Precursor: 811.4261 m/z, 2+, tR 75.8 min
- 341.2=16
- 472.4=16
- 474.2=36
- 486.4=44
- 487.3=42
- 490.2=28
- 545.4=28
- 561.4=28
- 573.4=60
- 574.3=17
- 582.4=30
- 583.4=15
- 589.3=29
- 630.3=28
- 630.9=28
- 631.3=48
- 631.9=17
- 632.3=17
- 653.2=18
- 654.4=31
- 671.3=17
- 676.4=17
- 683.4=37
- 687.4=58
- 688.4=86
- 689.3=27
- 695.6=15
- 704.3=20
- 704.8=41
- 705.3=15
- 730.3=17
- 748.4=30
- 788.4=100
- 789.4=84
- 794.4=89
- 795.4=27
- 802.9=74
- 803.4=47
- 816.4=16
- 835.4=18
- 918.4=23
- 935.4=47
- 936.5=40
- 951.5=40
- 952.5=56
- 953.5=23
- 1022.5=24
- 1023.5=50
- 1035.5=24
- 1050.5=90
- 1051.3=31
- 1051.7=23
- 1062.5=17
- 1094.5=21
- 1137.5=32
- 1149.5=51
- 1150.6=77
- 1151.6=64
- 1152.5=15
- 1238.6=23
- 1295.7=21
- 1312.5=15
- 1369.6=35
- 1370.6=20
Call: LTLGSGAAYTGGSPITR 99%
Modifications: none; Formula: C70H116N20O24; Monoisotopic mass: 1620.8471 Da; Error: -5.8 ppm; Bonds covered: 9 of 16; From protein: Fibronectin type-III domain-containing protein (AB1Y20_019659, A0AB34JV90); Position in protein: 2081-2097; Organism: Prymnesium parvum; Neutral mass: 1620.838 Da; Residues whose order the peaks leave open: L1-T2, L3-S5, G6-A7, P14-R17
Ion assignments: y4 at 486.4, y5 +S at 573.4, y6 +G at 630.3, y7 +G at 687.4, y8 +T at 788.4, y9 +Y at 951.5, y10 +A at 1022.5, y12 +GA at 1150.6, y15(2+) +LGS at 704.8, b5 at 472.4, b8 +GAA at 671.3, b10 +YT at 935.4, b7-H2O at 582.4, b9-H2O at 816.4, y5 iso1 at 574.3, b7-H2O iso1 at 583.4, y12 iso1 at 1151.6

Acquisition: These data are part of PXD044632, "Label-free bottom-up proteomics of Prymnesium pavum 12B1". The sample was sourced from Prymnesium parvum. Recorded for this sample: strain: 12B1; material: lyophilized cell pellet; extract: tryptic peptides (urea/SDS lysate). Digest: trypsin. Measured on Orbitrap Fusion (CID). MS2 resolution: low (0.5 m/z tolerance).